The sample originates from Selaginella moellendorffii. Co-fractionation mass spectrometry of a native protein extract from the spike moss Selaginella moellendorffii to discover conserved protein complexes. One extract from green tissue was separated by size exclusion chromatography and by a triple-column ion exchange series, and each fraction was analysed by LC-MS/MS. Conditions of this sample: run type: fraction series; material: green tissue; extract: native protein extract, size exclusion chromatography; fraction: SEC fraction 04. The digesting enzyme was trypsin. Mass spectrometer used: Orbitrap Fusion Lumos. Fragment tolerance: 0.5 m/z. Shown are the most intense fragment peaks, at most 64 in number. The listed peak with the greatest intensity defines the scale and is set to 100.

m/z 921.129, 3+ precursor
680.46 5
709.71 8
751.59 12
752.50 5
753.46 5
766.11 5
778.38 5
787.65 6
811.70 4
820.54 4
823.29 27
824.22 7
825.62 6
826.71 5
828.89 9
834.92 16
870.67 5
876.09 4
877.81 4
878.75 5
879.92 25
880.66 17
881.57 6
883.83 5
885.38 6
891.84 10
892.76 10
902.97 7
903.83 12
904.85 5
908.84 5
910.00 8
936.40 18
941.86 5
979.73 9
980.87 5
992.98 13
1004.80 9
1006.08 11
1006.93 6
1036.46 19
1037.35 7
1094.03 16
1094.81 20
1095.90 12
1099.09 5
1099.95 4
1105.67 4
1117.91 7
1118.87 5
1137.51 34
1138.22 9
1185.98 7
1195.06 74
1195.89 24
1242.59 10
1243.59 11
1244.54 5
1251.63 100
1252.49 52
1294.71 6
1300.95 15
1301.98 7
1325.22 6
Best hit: LFLDSDSLLLNLHSVDVEADAM[+15.9949]ATR (99%)
PTMs: oxidation on M22 | Formula: C119H193N31O42S | Theoretical neutral mass: 2760.3640 Da | Explained intensity: 49% | Backbone bonds with an ion: 15 of 24 | Order taken from the database: L1-L3, H13-V15, D20-R25
Assigned peaks:
680.46: y6
709.71: y13^2
751.59: y7
752.50: y7 M+1
766.11: y14^2
823.29: y15^2
879.92: y16^2
880.66: y8
881.57: y8 M+1
891.84: b8
936.40: y17^2
941.86: b17^2
979.73: y9
980.87: y9 M+1
992.98: y18^2
1004.80: b9
1006.08: b18^2
1036.46: y19^2
1094.03: y20^2
1094.81: y10
1095.90: y10 M+1
1117.91: b10
1118.87: b10 M+1
1137.51: y21^2
1195.06: y22^2
1242.59: y23-H2O^2